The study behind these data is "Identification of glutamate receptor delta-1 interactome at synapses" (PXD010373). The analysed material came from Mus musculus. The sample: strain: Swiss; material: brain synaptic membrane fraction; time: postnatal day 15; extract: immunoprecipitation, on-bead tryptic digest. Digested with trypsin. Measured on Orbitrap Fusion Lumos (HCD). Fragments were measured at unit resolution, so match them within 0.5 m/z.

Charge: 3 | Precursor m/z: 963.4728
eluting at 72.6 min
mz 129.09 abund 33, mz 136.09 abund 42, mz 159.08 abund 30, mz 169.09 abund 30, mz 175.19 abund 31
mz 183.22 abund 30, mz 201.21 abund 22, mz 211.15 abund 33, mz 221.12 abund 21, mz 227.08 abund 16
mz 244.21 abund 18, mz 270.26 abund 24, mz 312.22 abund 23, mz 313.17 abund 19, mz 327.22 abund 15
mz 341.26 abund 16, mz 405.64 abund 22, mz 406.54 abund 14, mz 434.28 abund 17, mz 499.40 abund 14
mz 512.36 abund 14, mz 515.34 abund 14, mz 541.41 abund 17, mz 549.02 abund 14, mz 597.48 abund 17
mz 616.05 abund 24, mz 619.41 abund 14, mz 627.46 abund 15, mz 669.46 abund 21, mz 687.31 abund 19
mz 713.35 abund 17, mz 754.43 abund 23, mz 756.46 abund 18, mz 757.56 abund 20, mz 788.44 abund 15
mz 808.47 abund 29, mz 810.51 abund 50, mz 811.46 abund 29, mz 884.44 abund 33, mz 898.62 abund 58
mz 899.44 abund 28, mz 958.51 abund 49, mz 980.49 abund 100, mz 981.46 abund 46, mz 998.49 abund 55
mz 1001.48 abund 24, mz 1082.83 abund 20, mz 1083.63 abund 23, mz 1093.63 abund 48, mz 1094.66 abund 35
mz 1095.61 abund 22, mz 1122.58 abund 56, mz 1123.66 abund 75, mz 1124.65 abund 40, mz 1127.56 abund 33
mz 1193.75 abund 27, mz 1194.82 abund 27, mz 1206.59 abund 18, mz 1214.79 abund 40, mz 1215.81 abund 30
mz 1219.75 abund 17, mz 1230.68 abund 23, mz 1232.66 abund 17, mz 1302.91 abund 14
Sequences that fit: {"ERELNNQNPWTFEHIATANMFGIR": 0.90}
Modifications: none; Calculated mass: 2887.3824 Da; Precursor mass error: +4.9 ppm; Cleavages seen: 8 of 23; Protein: Large ribosomal subunit protein uL16m (Mrpl16, Q99N93); Observed mass: 2887.397 Da; Order not fixed by the main ion series: E1-Q7, P9-E13, A16-T17, A18-N19, M20-I23
Peak assignments: [(980.49, "y9+"), (898.62, "b14++"), (998.49, "b8+"), (1093.63, "y10+"), (981.46, "y9+ M+1"), (1094.66, "y10+ M+1"), (884.44, "b7+"), (175.19, "y1+"), (159.08, "W immonium"), (808.47, "y7+"), (616.05, "y11++"), (270.26, "y2-H2O+"), (312.22, "y5++"), (1230.68, "y11+"), (756.46, "b6+ or b12-H2O++"), (327.22, "y3-H2O+")]